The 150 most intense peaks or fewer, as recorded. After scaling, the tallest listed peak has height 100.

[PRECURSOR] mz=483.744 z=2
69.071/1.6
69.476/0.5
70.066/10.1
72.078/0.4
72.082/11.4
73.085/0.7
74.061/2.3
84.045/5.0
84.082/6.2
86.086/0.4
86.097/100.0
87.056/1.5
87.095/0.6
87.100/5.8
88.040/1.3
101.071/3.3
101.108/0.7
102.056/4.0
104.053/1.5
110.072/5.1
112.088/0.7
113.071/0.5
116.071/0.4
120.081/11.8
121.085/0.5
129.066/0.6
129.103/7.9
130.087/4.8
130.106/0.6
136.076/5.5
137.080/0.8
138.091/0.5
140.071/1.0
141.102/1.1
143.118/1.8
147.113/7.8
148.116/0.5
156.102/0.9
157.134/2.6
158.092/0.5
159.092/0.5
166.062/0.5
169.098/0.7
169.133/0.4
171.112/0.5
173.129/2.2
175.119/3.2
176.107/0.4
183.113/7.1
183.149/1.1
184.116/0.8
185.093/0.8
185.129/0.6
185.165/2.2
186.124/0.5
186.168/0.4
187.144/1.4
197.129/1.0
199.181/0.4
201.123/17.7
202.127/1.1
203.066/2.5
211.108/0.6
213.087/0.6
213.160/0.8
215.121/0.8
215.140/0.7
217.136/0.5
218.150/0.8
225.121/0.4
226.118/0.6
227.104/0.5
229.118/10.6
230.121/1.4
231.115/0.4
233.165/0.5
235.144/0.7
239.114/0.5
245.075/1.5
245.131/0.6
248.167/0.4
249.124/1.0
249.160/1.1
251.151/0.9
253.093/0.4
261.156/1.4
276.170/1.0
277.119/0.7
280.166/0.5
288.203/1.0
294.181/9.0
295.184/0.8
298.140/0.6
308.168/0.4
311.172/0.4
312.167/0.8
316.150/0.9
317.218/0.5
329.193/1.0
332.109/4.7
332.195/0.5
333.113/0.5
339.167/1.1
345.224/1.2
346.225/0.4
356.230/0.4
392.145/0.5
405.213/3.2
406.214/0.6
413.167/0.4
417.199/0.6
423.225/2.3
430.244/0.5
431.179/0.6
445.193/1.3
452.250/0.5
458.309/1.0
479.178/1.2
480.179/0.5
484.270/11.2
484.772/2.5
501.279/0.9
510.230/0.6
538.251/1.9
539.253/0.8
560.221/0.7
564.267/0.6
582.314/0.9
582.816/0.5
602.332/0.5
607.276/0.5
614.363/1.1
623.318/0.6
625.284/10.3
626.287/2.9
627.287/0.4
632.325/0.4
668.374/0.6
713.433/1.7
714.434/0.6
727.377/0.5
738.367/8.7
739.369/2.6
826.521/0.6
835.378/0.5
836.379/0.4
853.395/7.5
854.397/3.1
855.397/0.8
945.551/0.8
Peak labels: 84.05 = immonium E-H2O, 84.08 = immonium K-NH3, 86.10 = immonium L/I, 87.10 = immonium L/I M+1, 88.04 = immonium D, 101.11 = immonium K, 102.06 = immonium E, 120.08 = immonium F, 121.09 = immonium F M+1, 129.10 = y1-H2O, 130.09 = y1-NH3, 130.11 = y1-H2O M+1, 147.11 = y1, 148.12 = y1 M+1, 201.12 = a2, 202.13 = a2 M+1, 203.07 = SD internal, 211.11 = b2-H2O, 229.12 = b2, 230.12 = b2 M+1, 245.08 = DE internal, 249.12 = EF-CO internal, 276.17 = y2-H2O, 277.12 = EF internal, 294.18 = y2, 295.18 = y2 M+1, 298.14 = DIS-H2O internal, 316.15 = DIS internal, 332.11 = SDE internal, 333.11 = SDE internal M+1, 392.15 = DEF internal, 405.21 = y3-H2O, 406.21 = y3-H2O M+1, 423.23 = y3, 431.18 = DISD internal, 445.19 = ISDE internal, 479.18 = SDEF internal, 480.18 = SDEF internal M+1, 538.25 = y4, 539.25 = y4 M+1, 607.28 = y5-H2O, 625.28 = y5, 626.29 = y5 M+1, 627.29 = y5 M+2, 738.37 = y6, 739.37 = y6 M+1, 835.38 = y7-H2O, 836.38 = y7-H2O M+1, 853.40 = y7, 854.40 = y7 M+1, 855.40 = y7 M+2
Putative peptide: LDISDEFK
Probability correct: 0.99
Chemical formula: C43H67N9O16
Monoisotopic mass: 965.4706 Da
Intensity explained: 67%
Bond coverage: 7 of 7
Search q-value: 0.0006
Precursor neutral mass: 965.473 Da
Stretches of unproven order: none

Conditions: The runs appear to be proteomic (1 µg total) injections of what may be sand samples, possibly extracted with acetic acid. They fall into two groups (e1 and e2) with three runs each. Proteolysis was carried out with trypsin. The spectra were recorded with HCD fragmentation.